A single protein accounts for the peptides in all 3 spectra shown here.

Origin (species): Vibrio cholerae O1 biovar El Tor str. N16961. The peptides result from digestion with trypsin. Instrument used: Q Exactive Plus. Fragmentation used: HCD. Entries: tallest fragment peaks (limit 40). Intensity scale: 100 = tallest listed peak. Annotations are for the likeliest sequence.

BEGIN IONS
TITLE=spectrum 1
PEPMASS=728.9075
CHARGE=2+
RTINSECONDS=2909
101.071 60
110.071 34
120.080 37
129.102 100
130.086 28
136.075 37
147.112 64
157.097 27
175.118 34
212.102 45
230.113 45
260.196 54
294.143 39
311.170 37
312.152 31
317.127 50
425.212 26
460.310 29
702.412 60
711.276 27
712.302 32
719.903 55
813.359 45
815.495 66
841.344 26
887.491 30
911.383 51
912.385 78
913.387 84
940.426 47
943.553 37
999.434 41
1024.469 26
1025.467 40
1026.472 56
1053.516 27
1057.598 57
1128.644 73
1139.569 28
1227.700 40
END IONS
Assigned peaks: 101.071: a1; 129.102: y1-H2O; 130.086: y1-NH3; 147.112: y1; 212.102: b2-H2O; 230.113: b2; 260.196: y2; 311.170: b3-H2O; 312.152: b3-NH3; 460.310: y4; 702.412: y6; 719.903: precursor-H2O^2; 815.495: y7; 943.553: y8; 1057.598: y9; 1227.700: y11
Proposed sequence: QTVANQLNQTVLK
Reliability: 99%

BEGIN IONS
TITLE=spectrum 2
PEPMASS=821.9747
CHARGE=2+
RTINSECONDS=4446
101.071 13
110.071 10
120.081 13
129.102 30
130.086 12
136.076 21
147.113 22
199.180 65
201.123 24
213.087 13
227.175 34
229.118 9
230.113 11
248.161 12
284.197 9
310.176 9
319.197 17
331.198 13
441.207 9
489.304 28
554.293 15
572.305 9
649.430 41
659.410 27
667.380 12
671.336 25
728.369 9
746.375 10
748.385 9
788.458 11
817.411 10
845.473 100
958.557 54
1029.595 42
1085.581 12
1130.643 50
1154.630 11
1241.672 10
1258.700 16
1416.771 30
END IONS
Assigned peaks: 101.071: immonium Q; 129.102: y1-H2O; 130.086: y1-NH3; 147.113: y1; 199.180: a2; 227.175: b2; 230.113: int(TQ); 248.161: y2; 284.197: b3; 319.197: y3; 489.304: y5; 659.410: y7; 667.380: b7-H2O; 788.458: y8; 845.473: y9; 958.557: y10; 1029.595: y11; 1130.643: y12; 1241.672: y13-NH3; 1258.700: y13; 1416.771: y15
Proposed sequence: LIGTQTAIGEGIGLATK
Reliability: 99%

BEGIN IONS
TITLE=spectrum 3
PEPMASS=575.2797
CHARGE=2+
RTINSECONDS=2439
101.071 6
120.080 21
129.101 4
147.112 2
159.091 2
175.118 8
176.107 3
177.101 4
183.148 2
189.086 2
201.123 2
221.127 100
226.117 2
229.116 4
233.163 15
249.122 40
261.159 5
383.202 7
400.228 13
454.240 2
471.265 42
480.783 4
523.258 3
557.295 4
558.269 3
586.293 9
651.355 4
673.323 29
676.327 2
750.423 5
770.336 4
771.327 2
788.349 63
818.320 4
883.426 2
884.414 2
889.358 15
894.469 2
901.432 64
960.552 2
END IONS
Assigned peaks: 101.071: immonium Q; 120.080: immonium F; 175.118: y1; 201.123: int(ID-CO); 221.127: a2; 226.117: int(PQ); 229.116: int(ID); 233.163: int(FI-CO); 249.122: b2; 261.159: int(FI); 383.202: y3-NH3; 400.228: y3; 454.240: y4-NH3; 471.265: y4; 586.293: y5; 673.323: y6; 770.336: y7-H2O; 771.327: y7-NH3; 788.349: y7; 883.426: y8-H2O; 884.414: y8-NH3; 901.432: y8
Proposed sequence: TFIDSDAPQR
Reliability: 99%

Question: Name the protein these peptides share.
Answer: VWFA domain-containing protein (VC_A0172, Q9KMZ4).

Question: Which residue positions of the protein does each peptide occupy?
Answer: QTVANQLNQTVLK (150-162), LIGTQTAIGEGIGLATK (163-179), TFIDSDAPQR (180-189).

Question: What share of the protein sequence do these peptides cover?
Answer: 40 of the 318 residues, or 13%.